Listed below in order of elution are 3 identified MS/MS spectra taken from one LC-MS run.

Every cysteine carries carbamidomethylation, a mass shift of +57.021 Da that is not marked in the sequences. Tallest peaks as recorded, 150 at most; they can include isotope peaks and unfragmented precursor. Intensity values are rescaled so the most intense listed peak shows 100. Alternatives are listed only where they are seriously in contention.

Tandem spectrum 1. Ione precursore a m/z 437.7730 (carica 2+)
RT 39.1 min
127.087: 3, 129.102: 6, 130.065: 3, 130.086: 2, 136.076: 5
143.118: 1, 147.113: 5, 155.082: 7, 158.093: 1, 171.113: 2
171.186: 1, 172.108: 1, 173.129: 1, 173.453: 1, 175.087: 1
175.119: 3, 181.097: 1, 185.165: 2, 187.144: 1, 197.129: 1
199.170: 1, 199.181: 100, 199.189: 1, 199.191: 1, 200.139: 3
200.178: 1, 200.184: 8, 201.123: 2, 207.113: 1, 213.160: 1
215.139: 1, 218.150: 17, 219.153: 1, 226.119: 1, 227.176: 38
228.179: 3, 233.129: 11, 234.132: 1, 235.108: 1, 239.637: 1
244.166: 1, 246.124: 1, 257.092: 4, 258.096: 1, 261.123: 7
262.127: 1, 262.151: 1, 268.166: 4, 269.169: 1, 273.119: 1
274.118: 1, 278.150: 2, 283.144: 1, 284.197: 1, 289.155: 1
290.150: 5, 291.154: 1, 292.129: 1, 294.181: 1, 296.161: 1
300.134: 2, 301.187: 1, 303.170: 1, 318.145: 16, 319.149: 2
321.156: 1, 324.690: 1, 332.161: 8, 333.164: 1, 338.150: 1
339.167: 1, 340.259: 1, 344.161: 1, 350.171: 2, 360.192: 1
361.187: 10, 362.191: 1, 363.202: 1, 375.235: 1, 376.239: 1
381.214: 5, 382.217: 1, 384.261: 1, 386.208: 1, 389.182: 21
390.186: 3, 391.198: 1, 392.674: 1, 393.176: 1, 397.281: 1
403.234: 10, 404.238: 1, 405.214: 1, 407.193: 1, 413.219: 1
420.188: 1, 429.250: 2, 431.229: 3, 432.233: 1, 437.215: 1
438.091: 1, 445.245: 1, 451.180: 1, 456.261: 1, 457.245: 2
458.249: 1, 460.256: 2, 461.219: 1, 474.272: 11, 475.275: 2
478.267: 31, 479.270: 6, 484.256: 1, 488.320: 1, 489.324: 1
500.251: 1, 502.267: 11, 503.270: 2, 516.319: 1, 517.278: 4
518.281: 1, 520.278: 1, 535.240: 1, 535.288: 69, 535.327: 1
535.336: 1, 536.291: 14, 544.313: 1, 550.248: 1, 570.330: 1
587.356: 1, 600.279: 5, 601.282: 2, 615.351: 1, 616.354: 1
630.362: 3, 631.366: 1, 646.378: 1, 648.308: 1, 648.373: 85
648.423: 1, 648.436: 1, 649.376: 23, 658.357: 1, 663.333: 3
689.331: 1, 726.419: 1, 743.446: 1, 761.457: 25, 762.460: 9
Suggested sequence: ILIGPYAK, secure
Ions assigned: 199.181 (a2) | 648.373 (y6) | 535.288 (y5) | 227.176 (b2) | 478.267 (y4) | 761.457 (y7) | 649.376 (y6 isotope) | 389.182 (internal-GPYA) | 218.150 (y2) | 318.145 (internal-GPY) | 536.291 (y5 isotope) | 233.129 (internal-PY-CO) | 762.460 (y7 isotope) | 332.161 (internal-PYA) | 261.123 (internal-PY) | 155.082 (internal-GP) | 479.270 (y4 isotope) | 129.102 (y1-H2O) | 136.076 (immonium Y) | 381.214 (y3) | 147.113 (y1) | 268.166 (internal-IGP) | 431.229 (internal-IGPY) | 200.139 (y2-H2O) | 228.179 (b2 isotope) | 390.186 (internal-GPYA isotope) | 127.087 (internal-GP-CO) | 201.123 (y2-NH3) | 130.086 (y1-NH3) | 460.256 (y4-H2O) | 171.113 (internal-IG) | 319.149 (internal-GPY isotope) | 239.637 (y4++) | 284.197 (internal-LIG) | 219.153 (y2 isotope) | 234.132 (internal-PY-CO isotope) | 143.118 (internal-IG-CO) | 333.164 (internal-PYA isotope) | 324.690 (y6++) | 382.217 (y3 isotope) | 235.108 (internal-YA) | 262.127 (internal-PY isotope) | 207.113 (internal-YA-CO) | 432.233 (internal-IGPY isotope) | 397.281 (b4) | 340.259 (b3) | 363.202 (y3-H2O) | 269.169 (internal-IGP isotope)

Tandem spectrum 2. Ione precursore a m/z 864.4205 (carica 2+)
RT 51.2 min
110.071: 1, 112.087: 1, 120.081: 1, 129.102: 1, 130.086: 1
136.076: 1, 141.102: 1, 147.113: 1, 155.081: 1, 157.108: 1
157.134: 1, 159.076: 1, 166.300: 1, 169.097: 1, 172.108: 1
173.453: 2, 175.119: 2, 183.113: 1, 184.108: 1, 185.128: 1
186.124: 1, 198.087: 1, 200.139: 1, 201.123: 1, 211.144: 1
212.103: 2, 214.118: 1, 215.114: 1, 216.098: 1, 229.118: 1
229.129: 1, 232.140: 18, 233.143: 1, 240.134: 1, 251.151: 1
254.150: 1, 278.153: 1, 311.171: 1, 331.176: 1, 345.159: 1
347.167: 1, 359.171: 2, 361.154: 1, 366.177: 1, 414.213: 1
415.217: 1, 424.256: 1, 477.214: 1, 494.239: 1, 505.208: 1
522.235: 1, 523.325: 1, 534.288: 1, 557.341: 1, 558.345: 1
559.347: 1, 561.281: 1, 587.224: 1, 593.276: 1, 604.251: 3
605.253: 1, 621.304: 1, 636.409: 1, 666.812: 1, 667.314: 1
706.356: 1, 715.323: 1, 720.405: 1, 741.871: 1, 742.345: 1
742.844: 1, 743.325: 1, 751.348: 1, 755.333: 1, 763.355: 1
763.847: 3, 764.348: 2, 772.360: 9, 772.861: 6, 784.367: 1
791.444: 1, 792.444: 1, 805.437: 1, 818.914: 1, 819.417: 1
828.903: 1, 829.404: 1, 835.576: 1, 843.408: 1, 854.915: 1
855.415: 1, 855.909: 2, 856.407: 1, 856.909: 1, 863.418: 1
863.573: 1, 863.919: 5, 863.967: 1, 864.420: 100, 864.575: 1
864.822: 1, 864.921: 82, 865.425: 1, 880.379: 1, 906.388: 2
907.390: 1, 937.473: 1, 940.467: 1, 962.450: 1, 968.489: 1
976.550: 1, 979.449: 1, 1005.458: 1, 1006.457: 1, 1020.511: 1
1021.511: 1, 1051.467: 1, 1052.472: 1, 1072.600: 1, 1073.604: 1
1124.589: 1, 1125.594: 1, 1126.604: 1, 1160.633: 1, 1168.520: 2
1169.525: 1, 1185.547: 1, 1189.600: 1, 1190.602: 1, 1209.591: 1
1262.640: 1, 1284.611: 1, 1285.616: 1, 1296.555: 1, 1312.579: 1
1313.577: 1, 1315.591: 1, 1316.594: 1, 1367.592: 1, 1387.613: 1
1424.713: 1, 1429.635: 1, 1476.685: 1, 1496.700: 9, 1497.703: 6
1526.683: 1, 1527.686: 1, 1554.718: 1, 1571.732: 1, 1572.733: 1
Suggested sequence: ALPNFYVYRPCDGR, secure
Ions assigned: 864.420 (parent++) | 864.921 (parent++ isotope) | 232.140 (y2) | 772.360 (y12++) | 1496.700 (b12) | 1497.703 (b12 isotope) | 772.861 (y12++ isotope) | 763.847 (y12-NH3++) | 604.251 (y5) | 212.103 (internal-PN) | 906.388 (y7-NH3) | 855.909 (parent-NH3++) | 359.171 (internal-PNF) | 175.119 (y1) | 764.348 (y12-NH3++ isotope) | 1168.520 (y9-NH3) | 1005.458 (y8-NH3) | 856.407 (parent-NH3++ isotope) | 136.076 (immonium Y) | 157.134 (a2) | 522.235 (internal-PNFY) | 1124.589 (b9) | 1315.591 (y10-NH3) | 743.325 (y6-NH3) | 855.415 (parent-H2O++) | 666.812 (y10++) | 1526.683 (y12-NH3) | 233.143 (y2 isotope) | 828.903 (y13++) | 1125.594 (b9 isotope) | 621.304 (internal-PNFYV) | 185.128 (b2) | 1169.525 (y9-NH3 isotope) | 829.404 (y13++ isotope) | 215.114 (y2-NH3) | 907.390 (y7-NH3 isotope) | 865.425 (parent++ 2nd isotope) | 1006.457 (y8-NH3 isotope) | 742.345 (y6-H2O) | 605.253 (y5 isotope) | 715.323 (y11-NH3++) | 1316.594 (y10-NH3 isotope) | 112.087 (immonium R-NH3) | 1527.686 (y12-NH3 isotope) | 120.081 (immonium F) | 1126.604 (b9 2nd isotope) | 1429.635 (y11-NH3) | 347.167 (y3) | 593.276 (y9++) | 211.144 (internal-LP) | 1185.547 (y9) | 706.356 (b6) | 587.224 (y5-NH3) | 856.909 (parent-NH3++ 2nd isotope) | 763.355 (y12-H2O++) | 784.367 (internal-PNFYVY) | 968.489 (b8) | 667.314 (y10++ isotope) | 157.108 (y1-H2O) | 184.108 (internal-PN-CO)

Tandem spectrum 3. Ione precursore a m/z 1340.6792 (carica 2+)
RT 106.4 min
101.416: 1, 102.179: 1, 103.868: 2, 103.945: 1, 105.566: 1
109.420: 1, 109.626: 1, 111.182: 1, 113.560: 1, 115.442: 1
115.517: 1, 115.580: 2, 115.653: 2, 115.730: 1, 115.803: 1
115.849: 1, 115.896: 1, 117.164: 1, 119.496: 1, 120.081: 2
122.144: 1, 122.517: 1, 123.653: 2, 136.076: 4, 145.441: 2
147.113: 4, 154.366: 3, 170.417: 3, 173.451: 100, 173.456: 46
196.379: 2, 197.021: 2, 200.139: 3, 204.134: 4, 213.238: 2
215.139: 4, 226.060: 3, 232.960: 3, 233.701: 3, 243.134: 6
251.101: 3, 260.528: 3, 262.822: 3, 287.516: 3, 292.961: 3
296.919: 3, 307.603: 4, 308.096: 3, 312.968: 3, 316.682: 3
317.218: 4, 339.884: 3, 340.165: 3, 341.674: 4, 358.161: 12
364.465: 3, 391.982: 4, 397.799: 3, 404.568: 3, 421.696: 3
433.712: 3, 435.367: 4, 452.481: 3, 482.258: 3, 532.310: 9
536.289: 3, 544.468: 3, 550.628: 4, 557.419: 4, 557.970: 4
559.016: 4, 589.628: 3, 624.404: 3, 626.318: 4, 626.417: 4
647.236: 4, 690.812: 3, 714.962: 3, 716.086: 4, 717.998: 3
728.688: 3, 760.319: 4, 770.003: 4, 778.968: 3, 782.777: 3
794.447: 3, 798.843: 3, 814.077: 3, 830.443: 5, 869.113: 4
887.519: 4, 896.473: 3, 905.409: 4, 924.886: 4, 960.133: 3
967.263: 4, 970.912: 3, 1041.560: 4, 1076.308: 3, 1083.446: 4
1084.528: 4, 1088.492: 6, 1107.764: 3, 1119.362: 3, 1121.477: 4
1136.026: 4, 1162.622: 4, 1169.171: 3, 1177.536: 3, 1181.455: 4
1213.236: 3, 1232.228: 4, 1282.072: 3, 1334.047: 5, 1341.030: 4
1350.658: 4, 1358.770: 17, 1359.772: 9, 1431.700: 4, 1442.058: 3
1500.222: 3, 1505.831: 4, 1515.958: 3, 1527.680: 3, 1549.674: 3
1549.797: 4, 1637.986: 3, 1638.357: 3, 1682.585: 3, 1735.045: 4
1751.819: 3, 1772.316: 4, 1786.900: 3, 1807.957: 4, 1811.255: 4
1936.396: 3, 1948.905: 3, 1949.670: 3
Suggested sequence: IEDIECINTSFPNFIELLSQIGK, secure
Ions assigned: 1358.770 (y12) | 358.161 (b3) | 532.310 (y5) | 1359.772 (y12 isotope) | 243.134 (b2) | 1088.492 (b9) | 887.519 (y8) | 1807.957 (y16) | 204.134 (y2) | 760.319 (b6) | 317.218 (y3) | 147.113 (y1) | 215.139 (a2) | 1505.831 (y13) | 120.081 (immonium F)

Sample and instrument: Species in the dataset: Sulfurospirillum multivorans and Sulfurospirillum cavolei NBRC 109482. Proteomics of Sulfurospirillum multivorans and Sulfurospirillum cavolei to study fermentative hydrogen production. Cells were grown on pyruvate alone (fermentation) or pyruvate with fumarate as electron acceptor (respiration), and their proteomes were compared to identify the hydrogenase and enzymes involved in fermentation. Conditions of this sample: material: cells; extract: crude extract, short SDS gel cleanup. Enzyme used for proteolysis: trypsin. MS2 spectra: HCD, acquired on Orbitrap Fusion.